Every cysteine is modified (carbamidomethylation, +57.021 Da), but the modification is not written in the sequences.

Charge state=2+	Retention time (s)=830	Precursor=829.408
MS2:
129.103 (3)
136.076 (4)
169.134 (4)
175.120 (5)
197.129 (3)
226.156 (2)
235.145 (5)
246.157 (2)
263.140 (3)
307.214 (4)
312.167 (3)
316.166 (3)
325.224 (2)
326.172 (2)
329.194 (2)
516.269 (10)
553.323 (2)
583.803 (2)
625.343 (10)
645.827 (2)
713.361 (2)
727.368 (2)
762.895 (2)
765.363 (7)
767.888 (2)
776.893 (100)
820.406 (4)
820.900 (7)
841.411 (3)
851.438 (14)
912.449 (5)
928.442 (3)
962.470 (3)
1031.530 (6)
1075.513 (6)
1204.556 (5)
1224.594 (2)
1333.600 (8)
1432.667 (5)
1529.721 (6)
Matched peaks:
246.157 y2
727.368 y6
841.411 y7
912.449 y8
1075.513 y9
1204.556 y10
1333.600 y11
1432.667 y12
1529.721 y13
765.363 y13^2+
226.156 b2
325.224 b3
307.214 b3-H2O
820.406 p-H2O^2+
820.900 p-NH3^2+
326.172 int(PVE)
136.076 imm Y
Candidate sequences: {"KPVEEYANCHLARA": "confident, 99%"}
Chemical formula: C71H112N22O22S
Monoisotopic mass: 1656.8042 Da
Explained intensity: 28%
Bonds covered: 9 of 13
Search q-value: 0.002
Measured neutral mass: 1656.801 Da
Specificity: one end was not made by the enzyme
Stretches of unproven order: C9-A12, R13-A14

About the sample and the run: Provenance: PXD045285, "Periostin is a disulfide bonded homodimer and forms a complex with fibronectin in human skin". The material is from Homo sapiens. Digested with trypsin. Acquired on Orbitrap Eclipse with HCD.